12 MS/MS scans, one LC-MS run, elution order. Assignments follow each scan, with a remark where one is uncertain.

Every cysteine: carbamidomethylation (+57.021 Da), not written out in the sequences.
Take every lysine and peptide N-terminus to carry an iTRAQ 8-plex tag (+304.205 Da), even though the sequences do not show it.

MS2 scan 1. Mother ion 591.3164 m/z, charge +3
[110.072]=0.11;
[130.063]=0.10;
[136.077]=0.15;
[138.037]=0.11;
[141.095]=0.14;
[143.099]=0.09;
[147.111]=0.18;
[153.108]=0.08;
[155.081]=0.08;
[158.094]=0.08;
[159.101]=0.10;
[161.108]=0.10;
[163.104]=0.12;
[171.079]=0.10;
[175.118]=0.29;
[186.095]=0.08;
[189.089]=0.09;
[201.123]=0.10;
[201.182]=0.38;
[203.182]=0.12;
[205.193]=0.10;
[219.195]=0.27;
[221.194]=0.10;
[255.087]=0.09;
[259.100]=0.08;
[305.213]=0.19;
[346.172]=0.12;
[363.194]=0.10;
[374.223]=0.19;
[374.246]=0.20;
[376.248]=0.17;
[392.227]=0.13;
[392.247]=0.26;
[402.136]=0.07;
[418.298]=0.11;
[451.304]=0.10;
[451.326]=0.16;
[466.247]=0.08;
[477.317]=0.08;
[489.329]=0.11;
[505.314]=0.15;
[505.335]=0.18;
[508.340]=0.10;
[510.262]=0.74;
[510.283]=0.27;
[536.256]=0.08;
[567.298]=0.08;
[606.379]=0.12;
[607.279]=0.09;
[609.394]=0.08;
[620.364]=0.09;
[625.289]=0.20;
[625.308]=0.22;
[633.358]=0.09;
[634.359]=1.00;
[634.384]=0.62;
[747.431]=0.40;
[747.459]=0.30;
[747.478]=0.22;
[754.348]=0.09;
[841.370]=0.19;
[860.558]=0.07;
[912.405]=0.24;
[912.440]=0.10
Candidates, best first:
* SLELIASEN[Deamidated]FTSR, probability 99%
Modifications: deamidation on N9
Elemental formula: C70[13C]7H126N19[15N]O27
Theoretical neutral mass: 1770.9306 Da
Mass error: -1.8 ppm
Matched intensity: 37%
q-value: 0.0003
Order not fixed by the main ion series: T11-S12
Peak identities:
175.118 → y1+
363.194 → y3+
510.262 → y4+
625.289 → y5+
754.348 → y6+
841.370 → y7+
912.405 → y8+
392.247 → b1+
505.335 → b2+
634.384 → b3+
747.459 → b4+
158.094 → y1-NH3+
346.172 → y3-NH3+
607.279 → y5-H2O+
625.308 → y11-H2O++
606.379 → a3+
305.213 → tag ion

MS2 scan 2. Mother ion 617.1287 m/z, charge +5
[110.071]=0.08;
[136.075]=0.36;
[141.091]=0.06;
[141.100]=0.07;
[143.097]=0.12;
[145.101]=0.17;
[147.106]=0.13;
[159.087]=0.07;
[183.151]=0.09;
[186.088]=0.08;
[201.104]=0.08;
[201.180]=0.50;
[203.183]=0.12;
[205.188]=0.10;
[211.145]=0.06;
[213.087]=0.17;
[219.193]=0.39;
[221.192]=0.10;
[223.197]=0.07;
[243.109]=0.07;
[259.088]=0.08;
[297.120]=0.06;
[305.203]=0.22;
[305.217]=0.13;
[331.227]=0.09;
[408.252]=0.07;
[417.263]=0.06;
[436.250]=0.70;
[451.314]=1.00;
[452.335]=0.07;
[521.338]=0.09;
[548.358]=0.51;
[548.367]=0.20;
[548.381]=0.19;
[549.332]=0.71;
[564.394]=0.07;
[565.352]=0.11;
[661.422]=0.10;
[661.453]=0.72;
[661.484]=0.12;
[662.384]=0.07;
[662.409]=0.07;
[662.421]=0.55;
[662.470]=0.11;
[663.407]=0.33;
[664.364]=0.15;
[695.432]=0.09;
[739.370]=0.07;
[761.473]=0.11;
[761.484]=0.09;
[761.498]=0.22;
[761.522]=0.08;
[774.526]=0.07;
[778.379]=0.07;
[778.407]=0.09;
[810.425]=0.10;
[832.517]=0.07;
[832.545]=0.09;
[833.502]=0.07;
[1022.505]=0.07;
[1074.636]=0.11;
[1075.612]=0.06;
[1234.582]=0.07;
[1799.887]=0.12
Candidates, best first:
* MIDNPDFKDDPDLYVFPK, probability 90%
Modifications: only the fixed ones
Elemental formula: C121[13C]21H217N30[15N]3O40S
Theoretical neutral mass: 3080.6297 Da
Mass error: -7.3 ppm
Matched intensity: 34%
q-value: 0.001
Specificity: one end was not made by the enzyme
Order not fixed by the main ion series: P5-D10, P11-V15
Peak identities:
451.314 → y1+
548.367 → y2+
695.432 → y3+
436.250 → b1+
549.332 → b2+
664.364 → b3+
778.407 → b4+
1799.887 → b10+
408.252 → a1+
521.338 → a2+
810.425 → DFKD internal
1022.505 → PDFKDD internal
136.075 → Y immonium

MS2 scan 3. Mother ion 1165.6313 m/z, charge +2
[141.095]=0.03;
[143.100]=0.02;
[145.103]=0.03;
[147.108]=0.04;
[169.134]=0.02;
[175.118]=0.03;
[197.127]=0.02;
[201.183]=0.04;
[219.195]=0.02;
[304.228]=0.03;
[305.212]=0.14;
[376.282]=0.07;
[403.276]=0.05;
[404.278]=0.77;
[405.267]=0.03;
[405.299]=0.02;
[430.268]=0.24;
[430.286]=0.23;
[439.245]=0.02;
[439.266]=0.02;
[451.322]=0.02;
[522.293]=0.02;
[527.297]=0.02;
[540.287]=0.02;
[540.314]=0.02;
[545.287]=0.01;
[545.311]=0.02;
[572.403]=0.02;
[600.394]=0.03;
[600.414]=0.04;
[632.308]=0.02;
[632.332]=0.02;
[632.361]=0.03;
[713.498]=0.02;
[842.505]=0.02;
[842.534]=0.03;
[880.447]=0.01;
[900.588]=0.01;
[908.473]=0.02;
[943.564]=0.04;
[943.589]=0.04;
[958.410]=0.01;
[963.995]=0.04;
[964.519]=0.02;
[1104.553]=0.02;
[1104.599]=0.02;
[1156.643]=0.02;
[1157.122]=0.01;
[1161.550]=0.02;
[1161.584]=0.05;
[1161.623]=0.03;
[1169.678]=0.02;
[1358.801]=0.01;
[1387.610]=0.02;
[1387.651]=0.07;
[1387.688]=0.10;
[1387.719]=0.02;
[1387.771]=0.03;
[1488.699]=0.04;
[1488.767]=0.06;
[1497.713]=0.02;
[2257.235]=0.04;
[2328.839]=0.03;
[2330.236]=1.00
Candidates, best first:
* VPVLETPEGPVFESN[Deamidated]AIAR, probability 98%
Modifications: deamidation on N15
Elemental formula: C98[13C]7H168N25[15N]O33
Theoretical neutral mass: 2329.2472 Da
Mass error: +0.3 ppm
Matched intensity: 42%
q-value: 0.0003
Order not fixed by the main ion series: P2-V3, P7-E8, P10-E13, A16-A18
Peak identities:
175.118 → y1+
430.286 → y4+
545.311 → y5+
632.332 → y6+
1104.553 → y10+
1161.584 → y11+
1387.688 → y13+
963.995 → y18++
404.278 → b1+
600.394 → b3+
713.498 → b4+
842.534 → b5+
943.564 → b6+
1169.678 → b8+
376.282 → a1+
572.403 → a3+
1156.643 → precursor-H2O++
1157.122 → precursor-NH3++
305.212 → tag ion

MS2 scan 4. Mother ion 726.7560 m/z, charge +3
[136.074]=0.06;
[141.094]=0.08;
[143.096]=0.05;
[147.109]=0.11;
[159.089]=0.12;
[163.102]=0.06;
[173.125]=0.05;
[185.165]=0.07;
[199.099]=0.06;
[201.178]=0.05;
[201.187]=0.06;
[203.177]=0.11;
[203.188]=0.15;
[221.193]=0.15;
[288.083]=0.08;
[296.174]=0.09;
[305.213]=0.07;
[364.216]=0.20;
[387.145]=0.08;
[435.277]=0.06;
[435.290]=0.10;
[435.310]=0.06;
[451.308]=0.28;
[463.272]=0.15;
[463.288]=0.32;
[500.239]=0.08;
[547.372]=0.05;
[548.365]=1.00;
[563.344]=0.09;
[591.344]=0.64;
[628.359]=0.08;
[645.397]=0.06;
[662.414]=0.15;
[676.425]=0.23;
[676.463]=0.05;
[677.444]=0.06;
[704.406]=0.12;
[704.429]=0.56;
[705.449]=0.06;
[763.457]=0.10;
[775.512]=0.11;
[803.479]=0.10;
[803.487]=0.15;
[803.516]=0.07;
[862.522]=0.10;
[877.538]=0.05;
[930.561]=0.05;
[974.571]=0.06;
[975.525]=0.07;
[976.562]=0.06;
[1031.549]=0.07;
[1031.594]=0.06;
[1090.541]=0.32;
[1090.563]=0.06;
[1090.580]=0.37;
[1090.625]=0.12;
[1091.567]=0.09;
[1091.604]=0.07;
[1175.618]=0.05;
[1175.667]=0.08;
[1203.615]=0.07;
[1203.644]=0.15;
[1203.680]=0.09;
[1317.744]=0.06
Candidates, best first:
* LPFLVTLN[Deamidated]PNDTPK, probability 65%
Peak identities:
451.308 → y1+
548.365 → y2+
975.525 → y6+
1090.563 → y7+
1203.644 → y8+
662.414 → b3+
305.213 → tag ion

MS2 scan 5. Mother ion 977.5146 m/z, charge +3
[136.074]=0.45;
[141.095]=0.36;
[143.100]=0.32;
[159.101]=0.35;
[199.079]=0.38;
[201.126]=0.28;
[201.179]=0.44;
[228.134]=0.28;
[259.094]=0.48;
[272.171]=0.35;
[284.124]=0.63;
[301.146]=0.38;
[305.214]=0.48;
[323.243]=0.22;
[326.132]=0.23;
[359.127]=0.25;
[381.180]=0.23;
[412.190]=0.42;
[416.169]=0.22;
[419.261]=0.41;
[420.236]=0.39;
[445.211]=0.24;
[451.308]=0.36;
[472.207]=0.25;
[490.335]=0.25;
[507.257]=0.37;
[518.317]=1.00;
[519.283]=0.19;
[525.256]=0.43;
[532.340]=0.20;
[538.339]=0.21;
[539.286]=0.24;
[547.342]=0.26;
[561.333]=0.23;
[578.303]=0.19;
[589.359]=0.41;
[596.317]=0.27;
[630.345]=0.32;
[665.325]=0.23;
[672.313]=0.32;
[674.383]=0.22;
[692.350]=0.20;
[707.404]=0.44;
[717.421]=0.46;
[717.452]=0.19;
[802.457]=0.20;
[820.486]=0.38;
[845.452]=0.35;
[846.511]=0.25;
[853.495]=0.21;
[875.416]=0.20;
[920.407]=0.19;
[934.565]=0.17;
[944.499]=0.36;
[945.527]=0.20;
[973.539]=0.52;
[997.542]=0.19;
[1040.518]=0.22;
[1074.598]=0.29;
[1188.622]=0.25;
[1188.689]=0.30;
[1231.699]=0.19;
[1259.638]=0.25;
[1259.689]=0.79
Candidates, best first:
* NVAQQQTNAPADQLASLSLNENLVS at M+1, probability 45%
* NVAQQQTNAPADQLASLSLN[Deamidated]ENLVS, probability 10%
* NVAQQQTNAPADQLASLSLNEN[Deamidated]LVS, probability 10%
Peak identities, assuming the first:
419.261 → b1+
518.317 → b2+
589.359 → b3+
717.421 → b4+
973.539 → b6+
1074.598 → b7+
1188.622 → b8+
1259.689 → b9+
490.335 → a2+
284.124 → PAD internal
305.214 → tag ion

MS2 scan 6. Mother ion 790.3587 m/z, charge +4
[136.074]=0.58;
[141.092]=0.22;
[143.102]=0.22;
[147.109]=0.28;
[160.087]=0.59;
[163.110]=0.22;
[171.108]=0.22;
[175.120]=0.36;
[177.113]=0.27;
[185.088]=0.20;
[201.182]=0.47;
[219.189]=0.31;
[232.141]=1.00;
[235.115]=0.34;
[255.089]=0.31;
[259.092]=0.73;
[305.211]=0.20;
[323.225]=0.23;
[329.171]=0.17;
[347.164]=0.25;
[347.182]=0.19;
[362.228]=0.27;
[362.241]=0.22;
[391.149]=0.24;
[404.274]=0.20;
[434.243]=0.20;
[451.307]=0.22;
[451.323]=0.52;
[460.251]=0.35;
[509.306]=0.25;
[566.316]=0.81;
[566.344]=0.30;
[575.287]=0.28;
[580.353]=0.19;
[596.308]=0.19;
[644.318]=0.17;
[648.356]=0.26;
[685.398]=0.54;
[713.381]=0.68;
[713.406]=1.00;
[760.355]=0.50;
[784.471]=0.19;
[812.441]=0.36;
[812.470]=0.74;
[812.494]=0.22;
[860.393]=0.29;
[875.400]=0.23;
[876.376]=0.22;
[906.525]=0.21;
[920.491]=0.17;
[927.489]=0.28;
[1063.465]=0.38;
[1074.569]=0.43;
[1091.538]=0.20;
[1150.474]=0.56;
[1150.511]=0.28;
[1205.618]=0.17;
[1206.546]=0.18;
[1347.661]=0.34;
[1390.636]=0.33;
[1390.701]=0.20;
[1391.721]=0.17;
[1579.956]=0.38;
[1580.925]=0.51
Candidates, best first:
* GFGFVN[Deamidated]FSSDESASSALSGMDGQDLN[Deamidated]GR, probability 98%
Modifications: deamidation on N6 and deamidation on N26
Elemental formula: C126[13C]7H200N35[15N]O51S
Theoretical neutral mass: 3157.4089 Da
Mass error: -1.0 ppm
Matched intensity: 38%
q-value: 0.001
Order not fixed by the main ion series: S8-L17, G19-M20, G22-Q23
Peak identities:
175.120 → y1+
232.141 → y2+
347.164 → y3+
460.251 → y4+
575.287 → y5+
760.355 → y7+
875.400 → y8+
1063.465 → y10+
1150.474 → y11+
362.228 → b1+
509.306 → b2+
566.316 → b3+
713.381 → b4+
812.470 → b5+
927.489 → b6+
1074.569 → b7+
685.398 → a4+
784.471 → a5+
305.211 → tag ion

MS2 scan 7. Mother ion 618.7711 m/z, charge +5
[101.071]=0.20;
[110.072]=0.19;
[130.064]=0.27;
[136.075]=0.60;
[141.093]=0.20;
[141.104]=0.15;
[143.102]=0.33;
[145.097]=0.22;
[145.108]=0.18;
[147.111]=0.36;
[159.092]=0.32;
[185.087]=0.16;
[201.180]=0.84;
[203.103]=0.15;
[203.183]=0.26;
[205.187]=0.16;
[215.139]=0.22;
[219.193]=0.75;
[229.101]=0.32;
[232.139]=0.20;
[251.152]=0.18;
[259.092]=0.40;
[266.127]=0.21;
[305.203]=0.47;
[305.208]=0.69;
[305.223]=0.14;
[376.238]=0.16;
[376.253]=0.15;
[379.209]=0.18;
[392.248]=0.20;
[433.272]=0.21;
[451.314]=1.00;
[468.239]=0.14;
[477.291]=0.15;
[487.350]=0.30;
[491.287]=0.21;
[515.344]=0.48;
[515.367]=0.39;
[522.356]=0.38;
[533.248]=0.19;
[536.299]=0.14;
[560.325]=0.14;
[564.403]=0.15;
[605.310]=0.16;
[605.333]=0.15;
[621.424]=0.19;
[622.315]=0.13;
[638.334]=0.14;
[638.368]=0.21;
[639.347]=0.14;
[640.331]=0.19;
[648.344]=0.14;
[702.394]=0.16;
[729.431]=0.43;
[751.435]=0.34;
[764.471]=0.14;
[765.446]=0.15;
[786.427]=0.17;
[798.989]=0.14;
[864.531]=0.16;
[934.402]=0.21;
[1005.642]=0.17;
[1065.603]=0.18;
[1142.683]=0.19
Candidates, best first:
* PLVDFANKPMILHQIEALK, probability 60%
Peak identities:
451.314 → y1+
564.403 → y2+
764.471 → y4+
1005.642 → y6+
1142.683 → y7+
798.989 → y11++
515.344 → b2+
729.431 → b4+
487.350 → a2+
101.071 → Q immonium
110.072 → H immonium

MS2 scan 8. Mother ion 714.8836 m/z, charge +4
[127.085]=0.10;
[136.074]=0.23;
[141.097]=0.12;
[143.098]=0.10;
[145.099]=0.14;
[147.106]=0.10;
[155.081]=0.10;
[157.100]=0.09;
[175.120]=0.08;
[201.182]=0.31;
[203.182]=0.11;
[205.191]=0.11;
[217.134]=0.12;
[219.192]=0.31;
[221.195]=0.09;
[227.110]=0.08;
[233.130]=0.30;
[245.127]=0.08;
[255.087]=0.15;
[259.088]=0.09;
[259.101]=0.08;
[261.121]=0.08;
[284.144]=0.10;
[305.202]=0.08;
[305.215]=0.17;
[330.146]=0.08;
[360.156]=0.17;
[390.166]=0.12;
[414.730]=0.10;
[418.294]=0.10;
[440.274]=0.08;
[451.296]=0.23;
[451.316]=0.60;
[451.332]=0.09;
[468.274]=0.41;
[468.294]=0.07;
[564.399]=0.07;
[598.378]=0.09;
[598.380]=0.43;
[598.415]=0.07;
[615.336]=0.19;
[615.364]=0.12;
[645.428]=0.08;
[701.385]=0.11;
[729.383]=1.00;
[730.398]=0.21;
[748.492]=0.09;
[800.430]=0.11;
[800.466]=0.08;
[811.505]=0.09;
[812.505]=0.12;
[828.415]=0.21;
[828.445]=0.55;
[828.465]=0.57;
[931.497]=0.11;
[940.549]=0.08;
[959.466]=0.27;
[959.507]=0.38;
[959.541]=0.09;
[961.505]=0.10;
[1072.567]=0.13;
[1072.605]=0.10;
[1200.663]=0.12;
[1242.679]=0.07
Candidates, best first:
* YFNVMILGPTQSPYEGGVFK at M+1, probability 90%
* YFNVMILGPTQ[Deamidated]SPYEGGVFK, probability 10%
Modifications: only the fixed ones
Elemental formula: C120[13C]14H203N29[15N]2O35S
Theoretical neutral mass: 2854.5189 Da
Matched intensity: 47%
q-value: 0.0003
Order not fixed by the main ion series: L7-G8, P9-S12, P13-Y14, G16-V18
Peak identities, assuming the first:
451.316 → y1+
598.380 → y2+
811.505 → y5+
940.549 → y6+
1200.663 → y8+
468.274 → b1+
615.336 → b2+
729.383 → b3+
828.465 → b4+
959.507 → b5+
1072.567 → b6+
1242.679 → b8+
440.274 → a1+
701.385 → a3+
931.497 → a5+
127.085 → GP-CO internal
155.081 → GP internal
261.121 → PY internal
390.166 → PYE internal
136.074 → Y immonium
812.505 → y5+ M+1

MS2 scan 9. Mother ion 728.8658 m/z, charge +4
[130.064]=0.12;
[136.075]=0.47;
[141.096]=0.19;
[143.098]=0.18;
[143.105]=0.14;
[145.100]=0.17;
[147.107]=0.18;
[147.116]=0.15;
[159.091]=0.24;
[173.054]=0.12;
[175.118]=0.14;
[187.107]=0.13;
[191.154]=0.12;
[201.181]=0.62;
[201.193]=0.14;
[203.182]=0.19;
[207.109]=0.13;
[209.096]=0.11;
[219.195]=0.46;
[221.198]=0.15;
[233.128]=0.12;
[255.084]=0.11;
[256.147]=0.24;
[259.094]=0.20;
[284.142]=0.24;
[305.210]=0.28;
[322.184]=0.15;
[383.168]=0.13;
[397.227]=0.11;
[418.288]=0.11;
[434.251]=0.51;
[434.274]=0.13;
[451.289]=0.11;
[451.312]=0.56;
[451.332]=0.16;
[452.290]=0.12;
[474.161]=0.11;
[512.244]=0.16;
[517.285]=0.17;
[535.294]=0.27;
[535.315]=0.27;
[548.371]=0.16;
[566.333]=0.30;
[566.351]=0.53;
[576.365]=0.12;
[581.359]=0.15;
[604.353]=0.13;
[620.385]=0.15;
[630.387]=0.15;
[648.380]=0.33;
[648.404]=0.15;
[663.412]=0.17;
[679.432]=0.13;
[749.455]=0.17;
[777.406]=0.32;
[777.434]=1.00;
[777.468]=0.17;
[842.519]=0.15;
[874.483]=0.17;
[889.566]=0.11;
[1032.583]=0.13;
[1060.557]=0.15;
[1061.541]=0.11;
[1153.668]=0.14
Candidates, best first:
* ETIEPWLDGSFN[Deamidated]GN[Deamidated]GFLYDK, probability 55%
* ETIEPWLDGSFN[Deamidated]GNGFLYDK at M+1, probability 10%
* ETIEPWLDGSFNGN[Deamidated]GFLYDK at M+1, probability 10%
Peak identities, assuming the first:
451.312 → y1+
566.351 → y2+
434.251 → b1+
535.294 → b2+
648.380 → b3+
777.434 → b4+
874.483 → b5+
1060.557 → b6+
517.285 → b2-H2O+
630.387 → b3-H2O+
620.385 → a3+
512.244 → PWLD internal
136.075 → Y immonium
159.091 → W immonium
305.210 → tag ion

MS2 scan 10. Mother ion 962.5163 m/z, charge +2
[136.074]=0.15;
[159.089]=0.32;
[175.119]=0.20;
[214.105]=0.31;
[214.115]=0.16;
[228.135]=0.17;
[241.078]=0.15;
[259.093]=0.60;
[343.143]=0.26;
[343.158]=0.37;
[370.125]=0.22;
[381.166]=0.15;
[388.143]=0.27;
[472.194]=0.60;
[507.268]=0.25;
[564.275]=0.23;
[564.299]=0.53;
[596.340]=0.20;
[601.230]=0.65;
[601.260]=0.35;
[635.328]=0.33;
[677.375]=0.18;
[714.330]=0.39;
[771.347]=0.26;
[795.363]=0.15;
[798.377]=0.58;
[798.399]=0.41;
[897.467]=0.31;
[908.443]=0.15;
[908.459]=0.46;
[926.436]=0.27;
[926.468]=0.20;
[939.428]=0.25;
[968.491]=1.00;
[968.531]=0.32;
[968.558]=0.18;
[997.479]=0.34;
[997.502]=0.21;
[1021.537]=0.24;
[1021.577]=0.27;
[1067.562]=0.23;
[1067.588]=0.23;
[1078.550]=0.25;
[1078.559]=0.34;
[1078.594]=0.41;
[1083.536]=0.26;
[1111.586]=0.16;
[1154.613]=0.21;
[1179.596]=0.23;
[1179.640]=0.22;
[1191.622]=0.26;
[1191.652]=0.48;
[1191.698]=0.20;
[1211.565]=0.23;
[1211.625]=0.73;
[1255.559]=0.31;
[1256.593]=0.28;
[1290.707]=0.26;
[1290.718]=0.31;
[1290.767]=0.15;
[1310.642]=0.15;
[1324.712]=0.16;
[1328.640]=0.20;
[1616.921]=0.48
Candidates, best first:
* SDSNSLLGLVLNVTST, probability 65%
Peak identities:
507.268 → b2+
795.363 → b5+
908.459 → b6+
1021.537 → b7+
1078.559 → b8+
1191.652 → b9+
1290.718 → b10+
1616.921 → b13+

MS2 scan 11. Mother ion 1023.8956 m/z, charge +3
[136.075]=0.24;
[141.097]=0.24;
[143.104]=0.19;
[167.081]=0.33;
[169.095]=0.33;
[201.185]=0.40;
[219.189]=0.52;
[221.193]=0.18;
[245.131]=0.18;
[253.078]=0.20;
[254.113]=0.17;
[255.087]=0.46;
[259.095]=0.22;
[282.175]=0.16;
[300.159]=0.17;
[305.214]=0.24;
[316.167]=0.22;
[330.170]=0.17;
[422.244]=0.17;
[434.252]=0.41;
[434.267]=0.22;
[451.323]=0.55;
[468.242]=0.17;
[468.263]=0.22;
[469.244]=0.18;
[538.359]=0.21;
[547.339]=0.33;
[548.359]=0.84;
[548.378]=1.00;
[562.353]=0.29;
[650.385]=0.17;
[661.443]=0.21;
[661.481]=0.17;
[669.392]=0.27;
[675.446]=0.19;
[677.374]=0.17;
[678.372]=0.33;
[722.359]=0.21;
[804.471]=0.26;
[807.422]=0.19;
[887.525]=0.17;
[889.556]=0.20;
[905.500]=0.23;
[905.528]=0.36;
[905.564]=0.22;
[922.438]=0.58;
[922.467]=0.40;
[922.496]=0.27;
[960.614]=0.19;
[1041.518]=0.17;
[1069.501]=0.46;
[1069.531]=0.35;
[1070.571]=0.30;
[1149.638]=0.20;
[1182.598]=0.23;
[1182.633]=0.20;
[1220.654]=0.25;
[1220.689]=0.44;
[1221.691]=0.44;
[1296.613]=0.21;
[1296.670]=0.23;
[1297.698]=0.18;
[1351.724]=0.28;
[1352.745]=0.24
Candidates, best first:
* ELMEDFINFSPSLPALADILPK at M+1, probability 95%
Modifications: only the fixed ones
Elemental formula: C128[13C]14H226N30[15N]2O40S
Theoretical neutral mass: 3067.6765 Da
Matched intensity: 31%
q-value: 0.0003
Order not fixed by the main ion series: F9-L16, D18-I19
Peak identities:
451.323 → y1+
548.378 → y2+
661.443 → y3+
889.556 → y5+
960.614 → y6+
434.252 → b1+
547.339 → b2+
678.372 → b3+
807.422 → b4+
922.438 → b5+
1069.531 → b6+
1182.598 → b7+
1296.670 → b8+
650.385 → a3+
1041.518 → a6+
468.242 → PALAD internal
305.214 → tag ion

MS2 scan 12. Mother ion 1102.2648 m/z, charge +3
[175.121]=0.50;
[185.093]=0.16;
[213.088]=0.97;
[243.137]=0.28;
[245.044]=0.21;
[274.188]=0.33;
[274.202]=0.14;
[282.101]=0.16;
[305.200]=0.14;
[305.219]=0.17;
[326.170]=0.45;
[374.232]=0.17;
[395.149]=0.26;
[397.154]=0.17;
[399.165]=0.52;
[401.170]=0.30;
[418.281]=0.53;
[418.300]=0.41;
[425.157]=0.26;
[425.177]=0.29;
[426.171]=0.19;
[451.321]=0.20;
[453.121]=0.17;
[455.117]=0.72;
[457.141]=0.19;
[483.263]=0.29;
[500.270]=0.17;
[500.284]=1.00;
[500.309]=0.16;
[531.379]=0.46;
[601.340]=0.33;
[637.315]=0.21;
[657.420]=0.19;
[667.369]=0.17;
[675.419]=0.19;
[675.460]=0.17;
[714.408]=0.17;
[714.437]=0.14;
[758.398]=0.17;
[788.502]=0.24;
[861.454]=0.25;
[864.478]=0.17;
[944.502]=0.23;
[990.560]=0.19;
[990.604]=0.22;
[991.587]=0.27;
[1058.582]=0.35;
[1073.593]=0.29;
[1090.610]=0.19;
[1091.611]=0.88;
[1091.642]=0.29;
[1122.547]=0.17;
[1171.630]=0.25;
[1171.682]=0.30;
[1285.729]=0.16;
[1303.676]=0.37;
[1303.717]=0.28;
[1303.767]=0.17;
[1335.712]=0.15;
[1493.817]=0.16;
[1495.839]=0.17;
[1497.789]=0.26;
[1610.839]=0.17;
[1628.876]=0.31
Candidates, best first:
* ILGSLSDTPDPDLVLEVLNFM[Oxidation]LTPEVR at M+1, probability 95%
Modifications: oxidation on M21
Elemental formula: C141[13C]7H243N34[15N]O47S
Theoretical neutral mass: 3302.7627 Da
Matched intensity: 41%
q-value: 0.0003
Protein: Aminopeptidase (Ahy_A07g033251, A0A445C8Y0)
Order not fixed by the main ion series: G3-D7, P9-D10, P11-L13, V14-L18, N19-F20, P24-E25
Peak identities:
175.121 → y1+
274.188 → y2+
500.284 → y4+
601.340 → y5+
714.408 → y6+
861.454 → y7+
1122.547 → y9+
418.300 → b1+
531.379 → b2+
990.560 → b7+
1091.611 → b8+
1303.717 → b10+
1628.876 → b13+
483.263 → y4-NH3+
657.420 → b4-H2O+
1073.593 → b8-H2O+
1497.789 → b12-H2O+
1610.839 → b13-H2O+
326.170 → PDL internal
401.170 → SDTP internal
667.369 → PDLVLE internal

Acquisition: The specimen is from Arachis hypogaea. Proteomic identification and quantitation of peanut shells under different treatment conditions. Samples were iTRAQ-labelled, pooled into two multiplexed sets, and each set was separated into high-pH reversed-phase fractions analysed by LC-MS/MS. The sample: run type: fraction series; material: shell; extract: high-pH reversed-phase peptide fraction; itraq channels: mixed treatment conditions. The digesting enzyme was trypsin. Spectra from TripleTOF 5600.